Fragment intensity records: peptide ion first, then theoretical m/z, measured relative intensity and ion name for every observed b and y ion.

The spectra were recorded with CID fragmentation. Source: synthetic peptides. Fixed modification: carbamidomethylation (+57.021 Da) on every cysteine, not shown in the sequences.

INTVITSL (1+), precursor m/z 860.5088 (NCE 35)
747.425:10 "y7"
729.414:76 "b7"
642.382:56 "b6"
633.382:15 "y6"
541.334:100 "b5"
532.334:5 "y5"
433.266:18 "y4"
428.250:68 "b4"
329.182:13 "b3"
320.182:2 "y3"

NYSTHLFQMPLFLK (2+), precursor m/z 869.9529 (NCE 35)
1592.793:10 "b13"
1479.709:17 "b12"
1461.792:11 "y12"
1374.760:11 "y11"
1332.641:15 "b11"
1273.713:30 "y10"
1219.556:2 "b10"
1136.654:59 "y9"
1122.504:53 "b9"
1023.570:100 "y8"
991.463:29 "b8"
876.501:7 "y7"
863.405:10 "b7"
812.931:21 "y13^2"
796.900:6 "b13^2"
748.443:32 "y6"
740.358:16 "b12^2"
731.400:58 "y12^2"
716.336:53 "b6"
687.884:32 "y11^2"
666.824:11 "b11^2"
637.360:32 "y10^2"
617.402:66 "y5"
610.282:8 "b10^2"
603.252:19 "b5"
568.830:2 "y9^2"
561.755:3 "b9^2"
520.349:4 "y4"
438.754:5 "y7^2"
407.265:12 "y3"
365.146:2 "b3"
278.114:5 "b2"
260.197:5 "y2"

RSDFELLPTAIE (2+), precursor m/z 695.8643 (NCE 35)
1243.668:3 "b11"
1130.584:29 "b10"
1059.547:4 "b9"
861.446:100 "b7"
756.450:2 "y7"
748.362:14 "b6"
643.366:12 "y6"
635.278:3 "b5"
622.338:80 "b11^2"
565.796:44 "b10^2"
530.282:86 "y5"
261.145:5 "y2"

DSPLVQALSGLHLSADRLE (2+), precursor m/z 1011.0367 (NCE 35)
1721.954:2 "y16"
1608.870:10 "y15"
1604.828:16 "b16"
1509.802:47 "y14"
1489.801:5 "b15"
1418.764:9 "b14"
1381.743:52 "y13"
1331.732:36 "b13"
1310.706:52 "y12"
1218.648:27 "b12"
1197.622:100 "y11"
1110.590:66 "y10"
1081.589:11 "b11"
1053.569:18 "y9"
968.505:5 "b10"
953.523:94 "y18^2"
940.485:78 "y8"
937.510:45 "b18^2"
911.483:14 "b9"
910.007:97 "y17^2"
880.968:35 "b17^2"
861.481:3 "y16^2"
824.451:17 "b8"
804.939:28 "y15^2"
803.426:45 "y7"
755.405:9 "y14^2"
711.367:13 "b7"
709.886:5 "b14^2"
691.375:18 "y13^2"
690.342:61 "y6"
666.370:2 "b13^2"
655.857:1 "y12^2"
640.330:5 "b6"
603.310:12 "y5"
599.315:1 "y11^2"
532.273:8 "y4"
527.288:1 "y9^2"
512.271:12 "b5"
417.246:24 "y3"
413.203:12 "b4"

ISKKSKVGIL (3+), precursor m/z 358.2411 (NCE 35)
744.498:1 "y7"
616.403:1 "y6"
480.316:67 "y9^2"
471.311:100 "b9^2"
457.313:9 "b4"
436.800:5 "y8^2"
414.769:9 "b8^2"
401.276:1 "y4"
229.160:1 "b4^2"
201.123:1 "b2"
132.102:7 "y1"

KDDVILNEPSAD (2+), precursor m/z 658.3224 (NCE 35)
1182.600:2 "b11"
1111.563:11 "b10"
1072.516:2 "y10"
1024.531:2 "b9"
957.489:2 "y9"
927.478:85 "b8"
858.420:36 "y8"
798.436:49 "b7"
745.336:92 "y7"
684.393:55 "b6"
632.252:38 "y6"
591.804:26 "b11^2"
571.309:100 "b5"
556.285:10 "b10^2"
518.209:33 "y5"
512.769:5 "b9^2"
464.243:2 "b8^2"
458.225:24 "b4"
399.721:1 "b7^2"
389.167:71 "y4"
359.156:4 "b3"
342.700:2 "b6^2"
292.114:4 "y3"
244.129:6 "b2"
205.082:2 "y2"

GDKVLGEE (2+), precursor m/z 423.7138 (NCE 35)
699.367:54 "b7"
674.372:16 "y6"
570.325:9 "b6"
546.277:12 "y5"
513.303:100 "b5"
447.209:29 "y4"
400.219:36 "b4"
395.203:12 "y7^2"
350.187:22 "b7^2"
337.690:1 "y6^2"
334.124:68 "y3"
301.151:6 "b3"
285.666:1 "b6^2"
277.103:10 "y2"
257.155:1 "b5^2"
173.056:7 "b2"
148.060:33 "y1"

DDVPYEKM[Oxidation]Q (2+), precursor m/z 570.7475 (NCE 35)
994.419:6 "b8"
847.383:1 "b7"
811.365:100 "y6"
719.288:4 "b6"
714.313:4 "y5"
590.246:2 "b5"
551.249:4 "y4"
513.234:1 "y8^2"
497.713:1 "b8^2"
455.721:13 "y7^2"
427.182:2 "b4"
422.207:6 "y3"
406.186:57 "y6^2"
330.130:21 "b3"
294.112:1 "y2"
231.061:3 "b2"

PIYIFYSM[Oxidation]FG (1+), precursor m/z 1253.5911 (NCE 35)
1178.559:100 "b9"
1043.454:10 "y8"
1031.491:49 "b8"
884.455:25 "b7"
880.391:11 "y7"
797.423:52 "b6"
767.307:19 "y6"
634.360:24 "b5"
620.238:5 "y5"
487.292:7 "b4"
457.175:2 "y4"
374.207:2 "b3"

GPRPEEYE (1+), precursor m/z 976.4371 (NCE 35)
919.416:12 "y7"
829.384:43 "b7"
822.363:35 "y6"
666.262:100 "y5"
537.278:38 "b5"
440.166:2 "y3"
408.235:2 "b4"
311.124:13 "y2"

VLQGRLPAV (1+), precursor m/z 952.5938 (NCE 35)
853.525:100 "y8"
835.515:16 "b8"
764.478:1 "b7"
740.441:3 "y7"
667.425:29 "b6"
612.383:5 "y6"
555.361:5 "y5"
554.341:85 "b5"
399.260:3 "y4"
398.240:2 "b4"
341.218:4 "b3"
286.176:2 "y3"

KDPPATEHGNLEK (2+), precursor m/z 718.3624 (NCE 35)
1192.596:16 "y11"
1095.543:2 "y10"
1047.485:1 "b10"
927.453:1 "y8"
876.421:11 "b8"
697.363:3 "y6"
654.315:13 "y12^2"
645.310:7 "b12^2"
596.801:100 "y11^2"
548.275:3 "y10^2"
524.246:2 "b10^2"
503.282:2 "y4"
244.129:3 "b2"

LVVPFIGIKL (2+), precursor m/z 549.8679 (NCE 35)
985.644:6 "y9"
967.634:5 "b9"
886.576:53 "y8"
839.539:43 "b8"
787.508:100 "y7"
726.455:2 "b7"
690.455:2 "y6"
669.433:4 "b6"
556.349:2 "b5"
543.386:6 "y5"
493.326:20 "y9^2"
484.321:39 "b9^2"
443.792:29 "y8^2"
430.302:4 "y4"
409.281:2 "b4"
394.257:7 "y7^2"
373.281:1 "y3"
312.228:24 "b3"
260.197:24 "y2"
213.160:35 "b2"

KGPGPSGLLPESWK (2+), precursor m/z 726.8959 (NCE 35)
1324.690:17 "y13"
1306.679:26 "b13"
1267.668:5 "y12"
1170.615:13 "y11"
1120.600:32 "b12"
1113.594:17 "y10"
1033.568:43 "b11"
1016.541:8 "y9"
929.509:14 "y8"
904.525:3 "b10"
872.488:6 "y7"
807.472:89 "b9"
759.404:21 "y6"
694.388:20 "b8"
662.848:46 "y13^2"
653.843:11 "b13^2"
646.320:100 "y5"
634.338:64 "y12^2"
585.811:6 "y11^2"
581.304:3 "b7"
560.803:3 "b12^2"
557.301:17 "y10^2"
549.267:7 "y4"
524.283:3 "b6"
517.287:2 "b11^2"
508.774:2 "y9^2"
452.766:3 "b10^2"
420.224:34 "y3"
340.198:2 "b4"
333.192:13 "y2"